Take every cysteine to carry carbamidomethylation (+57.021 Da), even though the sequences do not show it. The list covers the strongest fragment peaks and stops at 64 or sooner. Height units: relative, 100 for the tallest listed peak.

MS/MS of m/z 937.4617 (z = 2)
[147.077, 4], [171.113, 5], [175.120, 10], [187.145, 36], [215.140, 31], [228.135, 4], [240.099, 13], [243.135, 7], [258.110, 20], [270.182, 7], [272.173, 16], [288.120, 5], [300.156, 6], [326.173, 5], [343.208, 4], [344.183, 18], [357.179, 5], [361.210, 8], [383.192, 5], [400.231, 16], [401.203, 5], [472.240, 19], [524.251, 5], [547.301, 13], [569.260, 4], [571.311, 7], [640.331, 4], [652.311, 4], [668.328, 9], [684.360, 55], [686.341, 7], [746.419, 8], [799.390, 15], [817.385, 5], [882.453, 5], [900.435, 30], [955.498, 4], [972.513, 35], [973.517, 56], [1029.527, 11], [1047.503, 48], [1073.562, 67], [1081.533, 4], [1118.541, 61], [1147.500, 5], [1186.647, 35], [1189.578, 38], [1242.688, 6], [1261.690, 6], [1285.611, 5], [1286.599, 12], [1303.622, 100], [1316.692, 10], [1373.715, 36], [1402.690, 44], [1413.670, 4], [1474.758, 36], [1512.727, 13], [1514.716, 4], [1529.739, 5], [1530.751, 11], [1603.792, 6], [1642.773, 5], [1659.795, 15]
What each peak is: y1 = 175.120, y2 = 272.173, y3 = 343.208, y4 = 400.231, y5 = 547.301, y6 = 684.360, y7 = 799.390, y8 = 900.435, y9 = 1047.503, y9++ = 524.251, y10 = 1118.541, y11 = 1189.578, y12 = 1303.622, y12++ = 652.311, y13 = 1402.690, y14 = 1530.751, y15 = 1659.795, b2 = 215.140, b3 = 344.183, b4 = 472.240, b5 = 571.311, y12-H2O = 1285.611, y12-NH3 = 1286.599, y14-H2O = 1512.727, y15-NH3 = 1642.773, b3-H2O = 326.173, b6-NH3 = 668.328, a2 = 187.145, int QV = 228.135, int EQ-H2O = 240.099, int LE = 243.135, int EQ = 258.110, int EQV = 357.179
ID: TLEQVNAAFTDHFGAPR, very high, 99%
Modified residues: none | Monoisotopic mass: 1872.9119 Da | Explained intensity: 63% | Cleavages seen: 15 of 16 | Protein match: Hydrolase YxeP (yxeP3, A0ABY3Z4G2) | Position in protein: 316-332 | Protein's organism: Streptomyces rimosus | Order taken from the database: T1-L2

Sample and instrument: Sample: Streptomyces rimosus subsp. rimosus. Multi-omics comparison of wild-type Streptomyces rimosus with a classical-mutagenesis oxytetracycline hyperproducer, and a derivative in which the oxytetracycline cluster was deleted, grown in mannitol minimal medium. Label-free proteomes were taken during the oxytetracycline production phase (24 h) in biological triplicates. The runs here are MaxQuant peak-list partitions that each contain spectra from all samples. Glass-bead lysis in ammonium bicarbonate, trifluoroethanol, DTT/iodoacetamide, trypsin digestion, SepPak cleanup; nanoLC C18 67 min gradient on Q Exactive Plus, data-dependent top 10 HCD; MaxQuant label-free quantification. Experimental condition: material: cells. Digestion: trypsin. The software merged each recognised isotope cluster into one peak at charge 1.